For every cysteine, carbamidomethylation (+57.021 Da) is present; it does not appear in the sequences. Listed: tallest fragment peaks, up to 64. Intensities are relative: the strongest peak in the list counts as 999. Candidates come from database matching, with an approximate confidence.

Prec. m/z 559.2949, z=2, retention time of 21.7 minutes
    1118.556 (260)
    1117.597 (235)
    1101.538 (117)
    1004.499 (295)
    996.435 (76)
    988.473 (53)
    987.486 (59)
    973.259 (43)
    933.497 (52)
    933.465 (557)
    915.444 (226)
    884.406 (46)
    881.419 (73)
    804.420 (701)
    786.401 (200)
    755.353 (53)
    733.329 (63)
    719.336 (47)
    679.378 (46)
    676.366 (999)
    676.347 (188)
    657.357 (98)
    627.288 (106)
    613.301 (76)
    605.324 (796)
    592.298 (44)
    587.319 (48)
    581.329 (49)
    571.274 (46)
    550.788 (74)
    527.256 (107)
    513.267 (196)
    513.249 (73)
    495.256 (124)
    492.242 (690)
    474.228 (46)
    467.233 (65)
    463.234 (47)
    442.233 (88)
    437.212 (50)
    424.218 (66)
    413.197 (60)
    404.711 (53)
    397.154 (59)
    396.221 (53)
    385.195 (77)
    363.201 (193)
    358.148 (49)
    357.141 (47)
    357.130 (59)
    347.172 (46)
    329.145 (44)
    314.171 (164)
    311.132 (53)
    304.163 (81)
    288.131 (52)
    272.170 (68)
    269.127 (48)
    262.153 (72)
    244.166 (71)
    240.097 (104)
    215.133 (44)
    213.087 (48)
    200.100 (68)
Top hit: LAEQALETSR
P(correct): 99%
Other contenders: nothing close
Chemical formula: C46H80N14O18
Calculated monoisotopic mass: 1116.5775 Da
Error: -2.0 ppm
Intensity explained: 64%
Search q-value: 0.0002
From protein: Sensory/regulatory protein RpfC (CCNA_02752, A0A0H3CD08)
Taxon: Caulobacter vibrioides
Peptide ends: one end was not made by the enzyme
Stretches of unproven order: S9-R10
Matched peaks: 262.153 = y2, 314.171 = b3, 329.145 = int(AEQ), 363.201 = y3, 424.218 = b4-18, 442.233 = b4, 467.233 = y8^2+, 474.228 = y4-18, 492.242 = y4, 495.256 = b5-18, 513.267 = b5, 550.788 = precursor-17^2+, 587.319 = y5-18, 605.324 = y5, 676.366 = y6, 786.401 = y7-18, 804.420 = y7, 915.444 = y8-18, 933.465 = y8, 987.486 = y9-17, 1004.499 = y9

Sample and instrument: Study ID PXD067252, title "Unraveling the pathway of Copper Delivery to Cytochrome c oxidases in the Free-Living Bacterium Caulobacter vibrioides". The sample comes from Caulobacter vibrioides NA1000. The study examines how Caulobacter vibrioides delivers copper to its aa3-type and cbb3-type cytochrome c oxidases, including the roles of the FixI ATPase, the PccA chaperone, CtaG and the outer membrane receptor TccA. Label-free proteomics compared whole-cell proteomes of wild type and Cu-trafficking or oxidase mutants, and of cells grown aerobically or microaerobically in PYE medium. Sample details: strain: NA1000; material: whole cells. The peptides come from proteins digested with trypsin. MS instrument: timsTOF Pro.